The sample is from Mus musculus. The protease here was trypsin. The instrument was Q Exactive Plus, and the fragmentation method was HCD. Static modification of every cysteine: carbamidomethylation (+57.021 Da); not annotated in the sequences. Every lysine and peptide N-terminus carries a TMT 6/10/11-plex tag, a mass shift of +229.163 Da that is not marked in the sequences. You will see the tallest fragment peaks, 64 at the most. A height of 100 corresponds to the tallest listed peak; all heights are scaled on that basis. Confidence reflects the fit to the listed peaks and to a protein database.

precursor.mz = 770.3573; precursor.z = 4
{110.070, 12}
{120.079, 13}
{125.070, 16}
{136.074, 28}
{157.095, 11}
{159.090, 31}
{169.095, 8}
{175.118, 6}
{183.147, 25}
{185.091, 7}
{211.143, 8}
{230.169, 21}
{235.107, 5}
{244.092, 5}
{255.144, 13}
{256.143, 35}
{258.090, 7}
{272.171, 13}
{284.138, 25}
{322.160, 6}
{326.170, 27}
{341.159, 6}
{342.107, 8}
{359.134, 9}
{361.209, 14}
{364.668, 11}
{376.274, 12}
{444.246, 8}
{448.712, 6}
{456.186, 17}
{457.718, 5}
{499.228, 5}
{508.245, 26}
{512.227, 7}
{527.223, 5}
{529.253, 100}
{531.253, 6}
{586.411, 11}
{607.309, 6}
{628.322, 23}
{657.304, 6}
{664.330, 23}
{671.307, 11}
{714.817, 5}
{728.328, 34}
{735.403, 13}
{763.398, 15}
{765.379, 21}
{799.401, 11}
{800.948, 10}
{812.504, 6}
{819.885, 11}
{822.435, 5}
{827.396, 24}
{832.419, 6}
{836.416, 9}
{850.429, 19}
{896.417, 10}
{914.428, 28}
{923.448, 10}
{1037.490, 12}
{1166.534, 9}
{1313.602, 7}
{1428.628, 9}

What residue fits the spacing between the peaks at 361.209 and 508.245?
Between the peaks lies a gap of 147.036, matching methionine (M) with oxidation, for which the residue mass is 147.035.

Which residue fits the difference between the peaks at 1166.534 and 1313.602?
The interval measures 147.068 and matches phenylalanine (F), residue mass 147.068.

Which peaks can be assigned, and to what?
- y1 +R, 175.118
- y2 +P, 272.171
- y4 +PC, 529.253
- y5 +V, 628.322
- y6 +H, 765.379
- y7 +A, 836.416
- y8 +S, 923.448
- y9 +N, 1037.490
- y10 +E, 1166.534
- y11 +F, 1313.602
- y11^2, 657.304
- y12 +D, 1428.628
- y12^2, 714.817
- y14^2 +PI, 819.885
- b1 +M, 361.209
- b2 +M[+15.9949], 508.245
- b3 +Y, 671.307
- b4 +G, 728.328
- b5 +V, 827.396
- b6 +S, 914.428
- y2-NH3, 255.144
- y4-NH3, 512.227
- b2-CH4SO, 444.246
- b3-CH4SO, 607.309
- b4-CH4SO, 664.330
- b5-CH4SO, 763.398
- b6-CH4SO, 850.429
- b6-H2O, 896.417
- a5, 799.401
- int. GV, 157.095
- int. AP, 169.095
- int. PI-CO, 183.147
- int. SP, 185.091
- int. PI, 211.143
- int. EN, 244.092
- int. PW-CO, 256.143
- int. PC, 258.090
- int. PW, 284.138
- int. PID, 326.170
- int. PWG, 341.159
- int. WGD, 359.134
- int. PWGD, 456.186
- int. PWGDA, 527.223
- Imm-H, 110.070
- Imm-F, 120.079
- Imm-Y, 136.074
- Imm-W, 159.090
- intact tag, 230.169

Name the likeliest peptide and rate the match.
MM[+15.9949]YGVSPWGDAPIDFENSAHVPCPR, good

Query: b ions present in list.
b1, b2, b3, b4, b5 and b6.

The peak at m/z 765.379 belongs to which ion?
What appears at m/z 765.379 is y6, namely the last 6 residues (HVPCPR), charge 1+.

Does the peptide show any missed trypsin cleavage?
None were missed.

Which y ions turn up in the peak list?
y1, y2, y4, y5, y6, y7, y8, y9, y10, y11, y12 and y14.